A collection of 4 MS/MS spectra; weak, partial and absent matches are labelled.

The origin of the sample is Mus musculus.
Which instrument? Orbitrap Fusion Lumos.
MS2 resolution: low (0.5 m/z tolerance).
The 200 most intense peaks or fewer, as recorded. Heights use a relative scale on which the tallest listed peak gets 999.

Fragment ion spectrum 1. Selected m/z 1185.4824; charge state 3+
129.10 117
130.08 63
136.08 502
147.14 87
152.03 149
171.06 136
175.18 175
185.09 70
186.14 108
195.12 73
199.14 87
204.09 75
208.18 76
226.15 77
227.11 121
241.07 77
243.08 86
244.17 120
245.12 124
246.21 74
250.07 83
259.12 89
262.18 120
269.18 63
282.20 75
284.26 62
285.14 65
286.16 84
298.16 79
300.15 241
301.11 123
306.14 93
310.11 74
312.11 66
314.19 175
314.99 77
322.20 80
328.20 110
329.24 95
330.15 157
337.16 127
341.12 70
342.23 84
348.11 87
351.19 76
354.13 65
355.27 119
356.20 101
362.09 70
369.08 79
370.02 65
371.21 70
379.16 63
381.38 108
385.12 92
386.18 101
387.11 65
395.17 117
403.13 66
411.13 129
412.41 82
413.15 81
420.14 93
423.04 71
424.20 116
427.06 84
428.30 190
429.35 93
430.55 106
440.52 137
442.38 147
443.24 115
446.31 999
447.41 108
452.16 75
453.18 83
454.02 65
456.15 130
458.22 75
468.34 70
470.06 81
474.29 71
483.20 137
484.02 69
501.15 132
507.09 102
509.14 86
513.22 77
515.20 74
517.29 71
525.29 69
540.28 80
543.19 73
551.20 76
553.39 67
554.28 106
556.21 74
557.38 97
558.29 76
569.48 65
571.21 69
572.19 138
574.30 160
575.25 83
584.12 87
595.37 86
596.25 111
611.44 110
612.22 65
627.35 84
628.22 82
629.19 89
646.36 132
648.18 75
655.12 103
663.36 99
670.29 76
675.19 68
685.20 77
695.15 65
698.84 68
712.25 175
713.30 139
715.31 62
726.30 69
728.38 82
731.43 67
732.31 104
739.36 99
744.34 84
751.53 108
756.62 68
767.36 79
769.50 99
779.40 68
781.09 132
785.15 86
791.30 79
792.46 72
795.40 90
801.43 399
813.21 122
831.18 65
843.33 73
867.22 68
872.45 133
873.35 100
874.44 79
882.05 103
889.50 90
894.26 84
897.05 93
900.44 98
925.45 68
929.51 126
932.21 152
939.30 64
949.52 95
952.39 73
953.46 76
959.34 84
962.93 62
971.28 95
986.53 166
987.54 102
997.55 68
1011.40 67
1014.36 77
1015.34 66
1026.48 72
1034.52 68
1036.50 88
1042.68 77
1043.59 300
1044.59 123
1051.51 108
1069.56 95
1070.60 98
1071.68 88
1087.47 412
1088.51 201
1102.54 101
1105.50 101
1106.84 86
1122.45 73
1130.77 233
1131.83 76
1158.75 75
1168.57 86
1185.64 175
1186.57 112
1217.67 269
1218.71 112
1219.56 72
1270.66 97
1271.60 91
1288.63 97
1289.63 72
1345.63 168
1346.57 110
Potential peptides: unknown

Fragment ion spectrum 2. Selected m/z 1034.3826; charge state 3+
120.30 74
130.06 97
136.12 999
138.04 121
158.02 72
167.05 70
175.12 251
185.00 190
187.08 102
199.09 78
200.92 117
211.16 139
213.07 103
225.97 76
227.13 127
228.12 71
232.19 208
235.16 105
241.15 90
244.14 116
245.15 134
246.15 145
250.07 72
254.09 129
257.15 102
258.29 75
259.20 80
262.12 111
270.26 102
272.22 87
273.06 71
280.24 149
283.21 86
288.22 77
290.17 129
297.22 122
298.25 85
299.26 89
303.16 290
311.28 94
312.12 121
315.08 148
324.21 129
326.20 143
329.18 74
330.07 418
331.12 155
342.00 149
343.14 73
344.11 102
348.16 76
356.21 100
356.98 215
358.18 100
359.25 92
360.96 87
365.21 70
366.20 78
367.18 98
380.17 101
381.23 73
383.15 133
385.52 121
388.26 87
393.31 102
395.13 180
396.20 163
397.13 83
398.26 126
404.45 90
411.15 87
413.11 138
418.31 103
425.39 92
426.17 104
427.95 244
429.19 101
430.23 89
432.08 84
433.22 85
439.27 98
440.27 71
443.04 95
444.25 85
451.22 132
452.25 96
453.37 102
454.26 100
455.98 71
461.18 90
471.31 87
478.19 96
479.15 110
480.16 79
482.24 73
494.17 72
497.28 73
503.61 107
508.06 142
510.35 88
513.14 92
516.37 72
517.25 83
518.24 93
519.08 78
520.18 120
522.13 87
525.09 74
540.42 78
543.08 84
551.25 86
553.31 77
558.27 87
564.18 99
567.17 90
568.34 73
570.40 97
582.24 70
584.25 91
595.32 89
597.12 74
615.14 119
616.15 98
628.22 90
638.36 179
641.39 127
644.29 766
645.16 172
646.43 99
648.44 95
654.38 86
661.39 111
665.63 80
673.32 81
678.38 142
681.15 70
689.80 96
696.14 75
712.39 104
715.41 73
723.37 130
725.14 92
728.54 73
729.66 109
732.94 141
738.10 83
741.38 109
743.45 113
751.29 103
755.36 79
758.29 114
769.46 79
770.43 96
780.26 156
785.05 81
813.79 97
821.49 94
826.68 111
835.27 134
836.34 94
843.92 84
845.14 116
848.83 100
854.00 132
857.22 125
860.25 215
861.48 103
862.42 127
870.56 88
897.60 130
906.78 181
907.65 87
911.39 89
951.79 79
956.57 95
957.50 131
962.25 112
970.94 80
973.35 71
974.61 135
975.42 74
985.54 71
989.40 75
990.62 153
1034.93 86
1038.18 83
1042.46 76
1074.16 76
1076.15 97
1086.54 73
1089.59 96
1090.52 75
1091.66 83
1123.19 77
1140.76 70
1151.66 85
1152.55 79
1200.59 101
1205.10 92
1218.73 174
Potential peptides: no reliable match

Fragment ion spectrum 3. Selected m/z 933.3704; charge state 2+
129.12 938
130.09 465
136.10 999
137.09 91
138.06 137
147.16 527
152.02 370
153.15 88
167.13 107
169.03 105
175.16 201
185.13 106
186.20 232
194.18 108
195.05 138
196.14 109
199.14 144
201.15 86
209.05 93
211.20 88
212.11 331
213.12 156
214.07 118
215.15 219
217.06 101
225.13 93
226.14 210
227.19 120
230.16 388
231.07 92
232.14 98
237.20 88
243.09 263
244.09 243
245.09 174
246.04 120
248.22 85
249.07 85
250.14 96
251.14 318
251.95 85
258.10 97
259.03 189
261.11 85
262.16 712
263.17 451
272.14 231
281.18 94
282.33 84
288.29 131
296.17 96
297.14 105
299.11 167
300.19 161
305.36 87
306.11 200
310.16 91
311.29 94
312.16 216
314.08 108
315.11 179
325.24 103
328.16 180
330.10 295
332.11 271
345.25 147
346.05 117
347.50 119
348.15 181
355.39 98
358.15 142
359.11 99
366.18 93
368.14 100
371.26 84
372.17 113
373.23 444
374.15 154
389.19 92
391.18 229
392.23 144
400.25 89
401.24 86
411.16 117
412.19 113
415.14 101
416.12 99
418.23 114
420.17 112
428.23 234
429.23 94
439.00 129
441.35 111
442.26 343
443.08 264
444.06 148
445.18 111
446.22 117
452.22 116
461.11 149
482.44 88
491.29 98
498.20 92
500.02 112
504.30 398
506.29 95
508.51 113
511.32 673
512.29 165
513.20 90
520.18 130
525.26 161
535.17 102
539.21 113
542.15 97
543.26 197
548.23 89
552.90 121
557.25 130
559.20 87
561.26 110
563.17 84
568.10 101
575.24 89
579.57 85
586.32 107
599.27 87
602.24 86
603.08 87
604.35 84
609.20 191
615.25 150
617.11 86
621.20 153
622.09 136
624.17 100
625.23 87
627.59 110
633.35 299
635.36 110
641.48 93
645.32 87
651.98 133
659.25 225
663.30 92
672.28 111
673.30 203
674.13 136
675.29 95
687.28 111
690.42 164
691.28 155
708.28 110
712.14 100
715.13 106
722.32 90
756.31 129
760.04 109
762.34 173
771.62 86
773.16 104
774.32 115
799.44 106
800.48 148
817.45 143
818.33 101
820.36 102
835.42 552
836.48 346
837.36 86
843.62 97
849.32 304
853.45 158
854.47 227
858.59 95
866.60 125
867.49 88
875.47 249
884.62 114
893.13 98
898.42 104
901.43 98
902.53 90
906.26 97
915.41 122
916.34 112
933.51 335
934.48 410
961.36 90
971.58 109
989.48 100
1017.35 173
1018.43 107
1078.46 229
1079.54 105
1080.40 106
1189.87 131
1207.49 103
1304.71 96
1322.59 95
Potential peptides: {"KTS(+79.97)FDENDSEELEDK": "95%"}
Formula: C73H113N18O37P | Backbone bonds with an ion: 11 of 14 | From protein: Eukaryotic translation initiation factor 5B (Eif5b, Q05D44)
Assignments:
y1-H2O 129.12
y1 147.16
b2-H2O 212.11
b2 230.16
y2 262.16
b3-H3PO4 299.11
y3-H2O 373.23
y3 391.18
b4-H3PO4 446.22
y4 504.30
b5-H3PO4 561.26
y5 633.35
b5 659.25
b6-H3PO4 690.42
y6 762.34
y7 849.32
b8 1017.35
b8 iso1 1018.43
y9 1078.46
y9 iso1 1079.54
y10 1207.49
y11 1322.59

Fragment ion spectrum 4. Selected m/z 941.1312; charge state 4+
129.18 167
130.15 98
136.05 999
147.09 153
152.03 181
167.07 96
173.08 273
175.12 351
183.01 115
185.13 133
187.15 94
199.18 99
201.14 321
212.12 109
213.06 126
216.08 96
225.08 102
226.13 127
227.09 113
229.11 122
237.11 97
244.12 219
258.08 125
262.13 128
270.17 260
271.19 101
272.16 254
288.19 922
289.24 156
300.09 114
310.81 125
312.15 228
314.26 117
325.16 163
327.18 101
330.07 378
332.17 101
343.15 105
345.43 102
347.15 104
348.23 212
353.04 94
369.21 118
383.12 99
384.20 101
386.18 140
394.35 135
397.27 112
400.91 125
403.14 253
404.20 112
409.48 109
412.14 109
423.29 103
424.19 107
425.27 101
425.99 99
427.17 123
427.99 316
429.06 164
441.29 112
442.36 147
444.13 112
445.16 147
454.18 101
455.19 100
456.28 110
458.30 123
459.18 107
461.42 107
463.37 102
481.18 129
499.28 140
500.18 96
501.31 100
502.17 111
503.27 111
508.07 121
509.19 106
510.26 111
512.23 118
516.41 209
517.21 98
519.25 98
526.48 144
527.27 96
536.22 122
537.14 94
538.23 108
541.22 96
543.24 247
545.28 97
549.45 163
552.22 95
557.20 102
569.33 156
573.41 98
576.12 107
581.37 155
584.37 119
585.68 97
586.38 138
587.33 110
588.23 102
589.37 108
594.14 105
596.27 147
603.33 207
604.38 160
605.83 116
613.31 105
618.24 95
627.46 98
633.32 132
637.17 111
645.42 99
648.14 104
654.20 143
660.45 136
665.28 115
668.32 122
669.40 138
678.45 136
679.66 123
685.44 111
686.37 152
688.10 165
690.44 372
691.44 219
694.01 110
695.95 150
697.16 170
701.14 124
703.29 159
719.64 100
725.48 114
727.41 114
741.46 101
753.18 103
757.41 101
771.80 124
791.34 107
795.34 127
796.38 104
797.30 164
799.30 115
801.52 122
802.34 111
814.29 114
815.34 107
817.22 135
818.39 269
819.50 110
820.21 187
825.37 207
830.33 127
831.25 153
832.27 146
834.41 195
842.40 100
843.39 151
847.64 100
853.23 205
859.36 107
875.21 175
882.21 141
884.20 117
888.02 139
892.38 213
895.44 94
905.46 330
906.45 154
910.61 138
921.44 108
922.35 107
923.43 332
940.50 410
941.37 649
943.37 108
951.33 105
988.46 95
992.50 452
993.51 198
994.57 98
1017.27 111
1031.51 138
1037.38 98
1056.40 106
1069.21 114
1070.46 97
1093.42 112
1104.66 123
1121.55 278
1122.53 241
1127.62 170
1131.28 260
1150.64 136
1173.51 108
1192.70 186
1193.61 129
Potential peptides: unassigned